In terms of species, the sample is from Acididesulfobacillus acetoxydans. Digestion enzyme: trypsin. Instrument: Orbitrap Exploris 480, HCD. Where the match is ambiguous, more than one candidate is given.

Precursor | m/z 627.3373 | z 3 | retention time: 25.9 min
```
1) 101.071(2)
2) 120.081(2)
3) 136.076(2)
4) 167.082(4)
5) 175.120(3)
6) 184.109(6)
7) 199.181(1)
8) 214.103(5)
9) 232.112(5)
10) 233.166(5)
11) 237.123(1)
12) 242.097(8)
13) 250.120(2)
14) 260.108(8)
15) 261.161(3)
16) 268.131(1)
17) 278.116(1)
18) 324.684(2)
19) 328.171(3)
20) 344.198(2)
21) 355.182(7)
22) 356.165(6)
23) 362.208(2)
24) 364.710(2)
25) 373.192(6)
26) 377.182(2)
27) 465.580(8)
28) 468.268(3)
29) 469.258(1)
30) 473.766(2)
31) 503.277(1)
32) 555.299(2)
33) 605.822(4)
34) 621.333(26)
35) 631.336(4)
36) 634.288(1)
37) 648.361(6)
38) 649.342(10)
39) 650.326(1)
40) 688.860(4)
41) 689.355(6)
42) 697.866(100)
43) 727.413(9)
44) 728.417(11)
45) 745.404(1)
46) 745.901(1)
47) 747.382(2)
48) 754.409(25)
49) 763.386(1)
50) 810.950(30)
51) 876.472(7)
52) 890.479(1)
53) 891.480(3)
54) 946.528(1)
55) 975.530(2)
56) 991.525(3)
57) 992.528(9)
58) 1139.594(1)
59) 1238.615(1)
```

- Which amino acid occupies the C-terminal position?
  That is arginine (R).

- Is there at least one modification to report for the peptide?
  Negative.

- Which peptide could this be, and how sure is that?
  QMILPSTYGQIPGYRR (prob. 0.99)

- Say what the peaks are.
  y12^2 at 697.866 | y14^2 at 810.950 | precursor-H2O^3 at 621.333 | y13^2 at 754.409 | y11^2 at 649.342 | b2-H2O at 242.097 | b2 at 260.108 | y15^2 at 876.472 | b3-H2O at 355.182 | b3-NH3 at 356.165 | b3 at 373.192 | y12-NH3^2 at 689.355 | y5 at 648.361 | a2 at 232.112 | y10^2 at 605.822 | y5-NH3 at 631.336 | y12-H2O^2 at 688.860 | b4-H2O at 468.268 | y1 at 175.120 | y9^2 at 555.299 | y8^2 at 473.766 | Imm-Y at 136.076 | y5^2 at 324.684 | a1 at 101.071 | internal-PSTYGQ at 634.288 | y8 at 946.528 | y13-NH3^2 at 745.901 | y13-H2O^2 at 745.404 | y13^3 at 503.277
Another precursor seems to contribute: IFTYPVADAVR (2+), giving b2 at 261.161 | b3 at 362.208 | y7 at 727.413 | y8 at 890.479 | y9 at 991.525